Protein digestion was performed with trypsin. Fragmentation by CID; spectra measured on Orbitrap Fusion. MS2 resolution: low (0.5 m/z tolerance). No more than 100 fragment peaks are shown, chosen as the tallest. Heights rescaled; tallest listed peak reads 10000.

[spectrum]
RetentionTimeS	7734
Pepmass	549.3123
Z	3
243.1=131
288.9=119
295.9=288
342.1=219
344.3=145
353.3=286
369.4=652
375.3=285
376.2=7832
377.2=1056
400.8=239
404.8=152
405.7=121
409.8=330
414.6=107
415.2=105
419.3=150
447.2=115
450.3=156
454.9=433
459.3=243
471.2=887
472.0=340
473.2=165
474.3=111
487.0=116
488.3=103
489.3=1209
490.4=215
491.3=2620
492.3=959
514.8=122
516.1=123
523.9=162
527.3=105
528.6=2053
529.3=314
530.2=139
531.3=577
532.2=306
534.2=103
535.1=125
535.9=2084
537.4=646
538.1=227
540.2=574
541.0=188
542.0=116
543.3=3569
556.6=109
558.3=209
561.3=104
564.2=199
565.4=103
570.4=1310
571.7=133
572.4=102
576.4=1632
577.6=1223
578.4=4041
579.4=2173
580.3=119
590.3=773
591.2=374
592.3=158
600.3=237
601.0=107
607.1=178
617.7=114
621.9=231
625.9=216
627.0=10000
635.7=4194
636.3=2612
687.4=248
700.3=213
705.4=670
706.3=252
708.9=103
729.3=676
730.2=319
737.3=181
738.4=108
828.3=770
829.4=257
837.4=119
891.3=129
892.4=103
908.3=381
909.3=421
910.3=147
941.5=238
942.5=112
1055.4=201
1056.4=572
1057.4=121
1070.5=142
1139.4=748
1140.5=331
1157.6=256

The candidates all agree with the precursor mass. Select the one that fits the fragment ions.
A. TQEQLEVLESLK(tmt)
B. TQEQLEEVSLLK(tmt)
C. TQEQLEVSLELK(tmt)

A = TQEQLEVLESLK(tmt). Tally of matched b and y ions: 18 for A, 10 for B and 12 for C.

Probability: 0.99
Annotated peaks: 376.2 = y1 | 489.3 = y2 | 576.4 = y3 | 705.4 = y4 | 409.8 = y5++ | 459.3 = y6++ | 600.3 = b5 | 729.3 = b6 | 828.3 = b7 | 941.5 = b8 | 535.9 = b9++ | 1157.6 = b10 | 635.7 = b11++ | 558.3 = y3-H2O | 687.4 = y4-H2O | 342.1 = b3-NH3 | 570.4 = b10-H2O++ | 627.0 = b11-H2O++ | 471.2 = b8++ or y2-H2O | 543.3 = precursor-H2O+++ | 377.2 = y1 isotope | 490.4 = y2 isotope | 706.3 = y4 isotope | 730.2 = b6 isotope | 829.4 = b7 isotope | 942.5 = b8 isotope